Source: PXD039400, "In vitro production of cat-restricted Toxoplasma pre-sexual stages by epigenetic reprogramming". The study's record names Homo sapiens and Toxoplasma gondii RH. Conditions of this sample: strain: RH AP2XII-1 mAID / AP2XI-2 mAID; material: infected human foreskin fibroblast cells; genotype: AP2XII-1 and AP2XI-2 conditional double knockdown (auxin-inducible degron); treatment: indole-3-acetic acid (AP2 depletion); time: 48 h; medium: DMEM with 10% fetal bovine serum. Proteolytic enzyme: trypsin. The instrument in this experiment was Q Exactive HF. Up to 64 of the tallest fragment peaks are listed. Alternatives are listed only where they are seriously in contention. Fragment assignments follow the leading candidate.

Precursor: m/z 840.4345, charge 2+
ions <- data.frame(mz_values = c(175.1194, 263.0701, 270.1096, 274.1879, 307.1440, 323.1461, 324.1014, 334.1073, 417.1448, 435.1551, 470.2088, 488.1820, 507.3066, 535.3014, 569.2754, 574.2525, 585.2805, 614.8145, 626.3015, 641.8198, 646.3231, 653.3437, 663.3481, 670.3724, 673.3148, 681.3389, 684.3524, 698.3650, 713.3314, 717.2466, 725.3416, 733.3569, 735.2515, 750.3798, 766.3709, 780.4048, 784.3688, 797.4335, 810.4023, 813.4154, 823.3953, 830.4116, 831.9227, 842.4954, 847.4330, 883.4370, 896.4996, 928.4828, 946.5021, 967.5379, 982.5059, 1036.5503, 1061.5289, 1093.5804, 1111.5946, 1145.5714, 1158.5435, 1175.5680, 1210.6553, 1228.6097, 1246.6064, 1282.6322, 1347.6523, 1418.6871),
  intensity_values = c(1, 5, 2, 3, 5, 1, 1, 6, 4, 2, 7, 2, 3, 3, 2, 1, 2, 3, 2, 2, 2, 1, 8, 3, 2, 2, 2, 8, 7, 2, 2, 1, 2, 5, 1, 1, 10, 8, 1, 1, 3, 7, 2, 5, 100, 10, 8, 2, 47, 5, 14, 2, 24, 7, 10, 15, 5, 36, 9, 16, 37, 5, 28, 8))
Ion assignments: y10 at 1145.5714, y9 at 982.5059, y8 at 883.4370, y7 at 784.3688, b11 at 1111.5946, b12 at 1210.6553, b7 at 797.4335, b6 at 698.3650, b8 at 896.4996, y6 at 713.3314, b11-H2O at 1093.5804, y3 at 470.2088, y2 at 307.1440, y11 at 1282.6322, b9 at 967.5379, a5 at 507.3066, b5 at 535.3014, a6 at 670.3724, y5 at 626.3015, b6-NH3 at 681.3389, y11++ at 641.8198, parent-NH3++ at 831.9227, y4 at 569.2754, b7-NH3 at 780.4048, int ANH at 323.1461
Putative peptide: IVANHYVVASGVYC[+57.0215]K
Reliability: almost certain
Runners-up: n/a
Modifications: carbamidomethylation on C14; Formula: C76H118N20O21S; Error: +2.6 ppm; Intensity explained: 28%; Bonds covered: 10 of 14; Precursor neutral mass: 1678.854 Da